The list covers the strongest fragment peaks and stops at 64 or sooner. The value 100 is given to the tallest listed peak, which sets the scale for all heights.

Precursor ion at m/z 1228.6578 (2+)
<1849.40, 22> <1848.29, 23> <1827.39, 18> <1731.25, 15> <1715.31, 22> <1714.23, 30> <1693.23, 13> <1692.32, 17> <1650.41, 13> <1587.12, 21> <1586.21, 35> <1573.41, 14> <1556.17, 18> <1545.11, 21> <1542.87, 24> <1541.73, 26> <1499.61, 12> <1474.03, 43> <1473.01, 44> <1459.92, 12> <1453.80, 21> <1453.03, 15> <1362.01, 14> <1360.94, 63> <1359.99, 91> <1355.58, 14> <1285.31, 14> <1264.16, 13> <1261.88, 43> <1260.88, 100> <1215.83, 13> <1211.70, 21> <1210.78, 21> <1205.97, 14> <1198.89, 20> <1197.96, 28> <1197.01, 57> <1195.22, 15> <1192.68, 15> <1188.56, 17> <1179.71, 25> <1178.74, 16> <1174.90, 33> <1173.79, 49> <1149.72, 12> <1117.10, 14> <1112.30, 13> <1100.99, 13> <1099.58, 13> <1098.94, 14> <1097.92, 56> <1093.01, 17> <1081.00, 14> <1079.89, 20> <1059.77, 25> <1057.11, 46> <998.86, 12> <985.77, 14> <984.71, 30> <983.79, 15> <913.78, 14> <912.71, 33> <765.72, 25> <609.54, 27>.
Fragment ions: 609.54 y5 | 765.72 y7 +GV | 912.71 y8 +F | 1059.77 y9 +F | 1173.79 y10 +N | 1260.88 y11 +S | 1359.99 y12 +V | 1473.01 y13 +I | 1586.21 y14 +L | 1714.23 y15 +Q | 1827.39 y16 +L | 984.71 b9 | 1097.92 b10 +I | 1197.01 b11 +V | 1545.11 b14 +SNF | 1848.29 b17 +FGV | 1079.89 b10-H2O | 1731.25 b16-H2O | 913.78 y8 M+1 | 985.77 b9 M+1 | 1081.00 b10-H2O M+1 | 1098.94 b10 M+1 | 1174.90 y10 M+1 | 1197.96 b11 M+1 | 1261.88 y11 M+1 | 1360.94 y12 M+1 | 1474.03 y13 M+1 | 1587.12 y14 M+1 | 1715.31 y15 M+1 | 1849.40 b17 M+1
Top hit: VSSDQLLQLIVSNFFGVYEIGK (99%)
Modifications: none | Chemical formula: C114H178N26O34 | Calculated monoisotopic mass: 2455.2999 Da | Share of listed intensity explained: 64% | Observed mass: 2455.301 Da | Order not fixed by the main ion series: V1-L6, G16-V17, Y18-K22

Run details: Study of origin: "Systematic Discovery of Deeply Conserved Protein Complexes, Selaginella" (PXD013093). Taxonomy: Selaginella moellendorffii. Sample details: run type: fraction series; material: green tissue; extract: native protein extract, size exclusion chromatography; fraction: SEC fraction 23. The proteins underwent trypsin digestion. Recorded on Orbitrap Fusion Lumos. Fragments were measured at unit resolution, so match them within 0.5 m/z.